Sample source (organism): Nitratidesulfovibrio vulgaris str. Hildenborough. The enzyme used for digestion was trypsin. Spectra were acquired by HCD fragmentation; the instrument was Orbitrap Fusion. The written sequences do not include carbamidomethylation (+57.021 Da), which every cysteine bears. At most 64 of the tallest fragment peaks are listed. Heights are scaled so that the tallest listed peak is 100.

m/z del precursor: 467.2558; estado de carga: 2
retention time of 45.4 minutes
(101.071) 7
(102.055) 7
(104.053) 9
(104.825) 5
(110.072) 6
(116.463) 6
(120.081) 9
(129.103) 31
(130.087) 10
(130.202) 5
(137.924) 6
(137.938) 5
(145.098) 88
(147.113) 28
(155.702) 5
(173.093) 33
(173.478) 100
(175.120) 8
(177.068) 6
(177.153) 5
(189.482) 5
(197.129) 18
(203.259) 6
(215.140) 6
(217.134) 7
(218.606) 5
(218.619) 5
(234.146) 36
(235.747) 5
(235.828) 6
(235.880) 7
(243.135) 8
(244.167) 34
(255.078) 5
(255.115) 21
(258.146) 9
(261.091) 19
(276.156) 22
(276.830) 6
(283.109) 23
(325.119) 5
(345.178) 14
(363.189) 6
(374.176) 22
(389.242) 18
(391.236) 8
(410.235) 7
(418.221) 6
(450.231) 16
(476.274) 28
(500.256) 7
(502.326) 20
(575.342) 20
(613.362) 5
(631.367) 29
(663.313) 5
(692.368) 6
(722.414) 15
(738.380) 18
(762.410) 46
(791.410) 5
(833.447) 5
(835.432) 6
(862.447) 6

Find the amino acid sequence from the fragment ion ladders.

At charge 2+, a precursor m/z of 467.2558 gives a neutral mass of 932.497 Da.

y ions in order from the C-terminus, measured from water plus a proton (19.018):
y1 147.113: +128.095 = K
y2 234.146: +87.033 = S
y3 363.189: +129.043 = E
y4 476.274: +113.085 = L/I
y5 575.342: +99.068 = V
y6 722.414: +147.072 = F
From the final y ion to the whole peptide (MH+): 211.09 = possibly N + P

That gives <gap 211.09>FVLESK; these steps do not settle the rest. Mass does not tell L from I, so L stands for either.

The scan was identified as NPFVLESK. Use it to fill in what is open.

NP accounts for the 211.09 gap (calc. 211.096).
The peptide's calculated mass is 932.497 Da.

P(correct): 0.99
Assigned peaks: 102.06 -> immonium E; 120.08 -> immonium F; 129.10 -> y1-H2O; 130.09 -> y1-NH3; 147.11 -> y1; 234.15 -> y2; 345.18 -> y3-H2O; 363.19 -> y3; 410.24 -> y7^2; 476.27 -> y4; 575.34 -> y5; 722.41 -> y6
Apparently also in the isolation window: TAMELLEK, 2+, precursor 467.75. Ions: 173.09 -> b2; 276.16 -> y2; 389.24 -> y3; 502.33 -> y4; 631.37 -> y5; 762.41 -> y6; 833.45 -> y7